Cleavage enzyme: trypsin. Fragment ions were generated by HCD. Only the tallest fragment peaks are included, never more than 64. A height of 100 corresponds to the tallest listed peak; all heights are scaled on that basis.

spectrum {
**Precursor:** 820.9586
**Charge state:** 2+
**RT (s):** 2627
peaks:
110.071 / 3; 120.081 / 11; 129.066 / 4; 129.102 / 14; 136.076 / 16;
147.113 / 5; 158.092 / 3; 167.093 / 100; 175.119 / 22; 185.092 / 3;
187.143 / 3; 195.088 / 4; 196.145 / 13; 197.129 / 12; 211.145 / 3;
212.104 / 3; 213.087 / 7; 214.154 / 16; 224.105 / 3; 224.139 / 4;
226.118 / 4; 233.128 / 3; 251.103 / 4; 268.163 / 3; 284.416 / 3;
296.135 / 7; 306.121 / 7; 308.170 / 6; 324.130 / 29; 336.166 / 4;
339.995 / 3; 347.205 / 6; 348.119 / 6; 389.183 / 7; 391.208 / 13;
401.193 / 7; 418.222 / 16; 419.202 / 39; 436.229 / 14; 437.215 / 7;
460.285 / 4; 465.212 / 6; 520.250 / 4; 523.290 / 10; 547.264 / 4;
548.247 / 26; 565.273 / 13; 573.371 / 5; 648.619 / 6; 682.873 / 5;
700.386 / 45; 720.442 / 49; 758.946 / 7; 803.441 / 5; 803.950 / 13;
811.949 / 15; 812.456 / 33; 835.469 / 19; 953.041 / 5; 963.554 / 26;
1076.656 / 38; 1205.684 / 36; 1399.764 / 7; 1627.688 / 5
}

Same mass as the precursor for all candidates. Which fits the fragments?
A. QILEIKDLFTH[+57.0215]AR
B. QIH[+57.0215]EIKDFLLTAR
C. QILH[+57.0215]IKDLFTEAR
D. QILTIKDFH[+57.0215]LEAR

Option B, QIH[+57.0215]EIKDFLLTAR. In terms of matched b and y ions, the counts are 3 for A, 13 for B, 3 for C and 3 for D.

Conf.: high
Assigned peaks: 175.119: y1; 347.205: y3; 460.285: y4; 573.371: y5; 720.442: y6; 835.469: y7; 963.554: y8; 1076.656: y9; 1205.684: y10; 1399.764: y11; 700.386: y11²⁺; 436.229: b3; 565.273: b4; 158.092: y1-NH3; 224.139: b2-H2O; 418.222: b3-H2O; 419.202: b3-NH3; 547.264: b4-H2O; 548.247: b4-NH3; 214.154: a2; 811.949: prec-H2O²⁺; 812.456: prec-NH3²⁺; 296.135: internal-H[+57.0215]E-CO; 306.121: internal-H[+57.0215]E-H2O; 308.170: internal-IH[+57.0215]; 324.130: internal-H[+57.0215]E; 437.215: internal-IH[+57.0215]E; 110.071: immonium H; 120.081: immonium F